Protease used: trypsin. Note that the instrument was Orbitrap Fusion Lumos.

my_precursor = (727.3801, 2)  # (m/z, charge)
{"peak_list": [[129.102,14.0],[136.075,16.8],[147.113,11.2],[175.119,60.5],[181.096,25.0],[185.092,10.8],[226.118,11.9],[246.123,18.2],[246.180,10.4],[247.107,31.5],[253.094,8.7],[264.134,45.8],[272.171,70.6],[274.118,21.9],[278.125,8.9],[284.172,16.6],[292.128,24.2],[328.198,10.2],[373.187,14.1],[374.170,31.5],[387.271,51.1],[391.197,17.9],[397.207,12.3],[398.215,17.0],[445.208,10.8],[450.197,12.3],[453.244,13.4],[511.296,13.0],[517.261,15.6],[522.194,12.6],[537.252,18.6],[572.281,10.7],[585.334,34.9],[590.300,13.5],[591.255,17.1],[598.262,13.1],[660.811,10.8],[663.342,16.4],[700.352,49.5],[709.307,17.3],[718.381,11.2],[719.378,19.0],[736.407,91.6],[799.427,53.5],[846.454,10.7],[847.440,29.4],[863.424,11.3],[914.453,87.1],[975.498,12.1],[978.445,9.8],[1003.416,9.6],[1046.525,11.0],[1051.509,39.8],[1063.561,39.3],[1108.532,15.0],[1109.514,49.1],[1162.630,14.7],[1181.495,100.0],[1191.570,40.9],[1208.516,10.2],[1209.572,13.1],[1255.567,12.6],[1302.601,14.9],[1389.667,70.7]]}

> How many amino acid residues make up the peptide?
Number of residues: 12.

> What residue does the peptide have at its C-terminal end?
Lysine, written K.

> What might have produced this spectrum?
1. QYVAQQPQLNHK (prob. 99%)

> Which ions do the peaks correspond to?
129.102 y1-H2O | 136.075 immonium Y | 147.113 y1 | 264.134 a2 | 274.118 b2-H2O | 284.172 y2 | 292.128 b2 | 373.187 b3-H2O | 374.170 b3-NH3 | 391.197 b3 | 398.215 y3 | 445.208 b4-NH3 | 453.244 internal-PQLN | 511.296 y4 | 572.281 b5-H2O | 590.300 b5 | 663.342 y11²⁺ | 718.381 parent-H2O²⁺ | 719.378 y6-NH3 | 736.407 y6 | 847.440 y7-NH3 | 975.498 y8-NH3 | 1046.525 y9-NH3 | 1063.561 y9 | 1162.630 y10

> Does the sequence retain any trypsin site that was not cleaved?
None were missed.

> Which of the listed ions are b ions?
b2, b3 and b5.

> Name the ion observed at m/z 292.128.
That's b2 at m/z 292.128, in other words the first 2 residues (QY), charge 1+.

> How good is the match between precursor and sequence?
Computed m/z 727.3810, giving -1.2 ppm error.